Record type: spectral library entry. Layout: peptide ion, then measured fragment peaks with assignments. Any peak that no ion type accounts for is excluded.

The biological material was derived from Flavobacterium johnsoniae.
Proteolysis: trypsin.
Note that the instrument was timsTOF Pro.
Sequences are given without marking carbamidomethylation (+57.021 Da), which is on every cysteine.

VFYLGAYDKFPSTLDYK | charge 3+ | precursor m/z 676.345
1780.877 (100.0) <y15> / 1927.957 (72.1) <y16> / 809.412 (44.8) <y14++>
1504.739 (41.5) <y13> / 823.433 (25.4) <y7> / 1376.695 (23.0) <y11>
726.355 (14.1) <y6> / 639.334 (13.4) <y5> / 247.143 (12.2) <b2>
410.208 (9.2) <b3> / 1196.576 (8.2) <y10-NH3> / 523.301 (7.9) <b4>
1098.600 (6.5) <y9> / 425.199 (5.8) <y3> / 1213.620 (5.5) <y10>
679.831 (5.1) <y11-H2O++> / 514.249 (4.7) <internal-PSTLD> / 310.176 (4.3) <y2>
Probability correct: 99%

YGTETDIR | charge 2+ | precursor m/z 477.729
791.390 (100.0) <y7> / 734.368 (57.6) <y6> / 773.381 (56.2) <y7-H2O>
633.323 (42.6) <y5> / 504.277 (34.6) <y4> / 288.204 (33.9) <y2>
615.314 (14.9) <y5-H2O> / 716.356 (11.2) <y6-H2O> / 403.225 (7.4) <y3>
433.172 (3.6) <b4-H2O> / 649.250 (1.8) <b6-H2O> / 667.268 (1.7) <b6>
Probability correct: 99%

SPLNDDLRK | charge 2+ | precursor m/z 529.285
1057.564 (100.0) <precursor> / 760.396 (60.2) <y6> / 873.477 (38.5) <y7>
970.528 (22.0) <y8> / 646.351 (16.0) <y5> / 531.325 (12.3) <y4>
477.258 (10.5) <y8-NH3++> / 416.299 (8.7) <y3> / 743.358 (5.3) <y6-NH3>
476.769 (5.3) <y8-H2O++> / 437.241 (4.4) <y7++> / 856.445 (2.7) <y7-NH3>
Probability correct: 99%